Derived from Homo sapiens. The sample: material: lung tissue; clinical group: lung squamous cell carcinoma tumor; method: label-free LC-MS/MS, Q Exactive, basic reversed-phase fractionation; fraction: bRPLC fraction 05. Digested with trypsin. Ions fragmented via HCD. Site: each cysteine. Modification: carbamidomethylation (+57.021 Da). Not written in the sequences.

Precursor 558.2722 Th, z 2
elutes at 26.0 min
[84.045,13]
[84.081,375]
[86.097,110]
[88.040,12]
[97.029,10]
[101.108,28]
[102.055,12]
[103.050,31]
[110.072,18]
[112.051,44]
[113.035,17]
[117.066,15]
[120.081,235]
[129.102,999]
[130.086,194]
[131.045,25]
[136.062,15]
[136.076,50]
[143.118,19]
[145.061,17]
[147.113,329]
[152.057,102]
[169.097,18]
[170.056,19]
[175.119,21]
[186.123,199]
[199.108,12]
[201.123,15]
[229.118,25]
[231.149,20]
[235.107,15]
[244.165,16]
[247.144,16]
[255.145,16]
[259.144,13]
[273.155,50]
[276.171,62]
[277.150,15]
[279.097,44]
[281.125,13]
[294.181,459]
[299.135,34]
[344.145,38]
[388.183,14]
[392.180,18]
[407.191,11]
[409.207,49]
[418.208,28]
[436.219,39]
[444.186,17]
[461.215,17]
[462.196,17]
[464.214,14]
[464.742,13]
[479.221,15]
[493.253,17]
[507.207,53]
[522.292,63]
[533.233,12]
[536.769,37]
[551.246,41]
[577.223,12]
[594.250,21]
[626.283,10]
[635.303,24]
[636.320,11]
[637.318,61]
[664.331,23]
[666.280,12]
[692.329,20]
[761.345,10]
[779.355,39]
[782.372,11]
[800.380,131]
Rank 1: [Carbamyl]-SGKYDLDFK
Confidence: 99%
Alternative assignments: none found
PTMs: carbamylation on the N-terminus; Chemical formula: C50H74N12O17; Calculated monoisotopic mass: 1114.5295 Da; Mass error: +0.3 ppm; Intensity explained: 82%; Backbone bonds with an ion: 8 of 8; Source protein: Alpha-enolase (ENO1, P06733); Protein positions: 254-262; Protein's organism: Homo sapiens; Precursor neutral mass: 1114.530 Da; Order not shown by the fragments: none
Marked peaks:
129.102 → y1-H2O
294.181 → y2
84.081 → imm(K-NH3)
147.113 → y1
120.081 → imm(F)
186.123 → int GK
130.086 → y1-NH3
800.380 → y6
86.097 → imm(L/I)
522.292 → y4
276.171 → y2-H2O
637.318 → y5
507.207 → int YDLD
136.076 → imm(Y)
409.207 → y3
279.097 → int YD
344.145 → int DLD
299.135 → b3-NH3
103.050 → a1
101.108 → imm(K)
229.118 → int DL
131.045 → b1
594.250 → b5
170.056 → b2-H2O
392.180 → y3-NH3
461.215 → b4-H2O
493.253 → y8^2
462.196 → b4-NH3
479.221 → b4
201.123 → int DL-CO
464.214 → int GKYD
464.742 → y7^2
577.223 → b5-NH3
88.040 → imm(D)
782.372 → y6-H2O
407.191 → int KYD